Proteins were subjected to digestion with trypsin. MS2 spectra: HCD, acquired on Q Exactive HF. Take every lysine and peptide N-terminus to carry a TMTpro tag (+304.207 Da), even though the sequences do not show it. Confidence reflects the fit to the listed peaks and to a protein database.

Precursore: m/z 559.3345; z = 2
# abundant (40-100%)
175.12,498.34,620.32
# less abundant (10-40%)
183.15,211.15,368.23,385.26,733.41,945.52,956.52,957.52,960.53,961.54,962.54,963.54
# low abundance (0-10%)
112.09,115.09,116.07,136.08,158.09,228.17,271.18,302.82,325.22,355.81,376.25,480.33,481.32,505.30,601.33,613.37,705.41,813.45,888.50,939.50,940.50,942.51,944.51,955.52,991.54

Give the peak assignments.
- 175.12: y1
- 385.26: y3
- 498.34: y4
- 613.37: y5
- 376.25: b1
- 505.30: b2
- 620.32: b3
- 733.41: b4
- 158.09: y1-NH3
- 271.18: y2-NH3
- 368.23: y3-NH3
- 480.33: y4-H2O
- 481.32: y4-NH3
- 705.41: a4
- 183.15: internal LP-CO
- 211.15: internal LP
- 112.09: imm R-NH3

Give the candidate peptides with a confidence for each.
1) AEDLPLR	confident

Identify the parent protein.
Extended synaptotagmin-1 (Esyt1, Q3U7R1), residues 794 to 800.

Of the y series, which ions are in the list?
y1, y3, y4 and y5.

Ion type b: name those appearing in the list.
b1, b2, b3 and b4.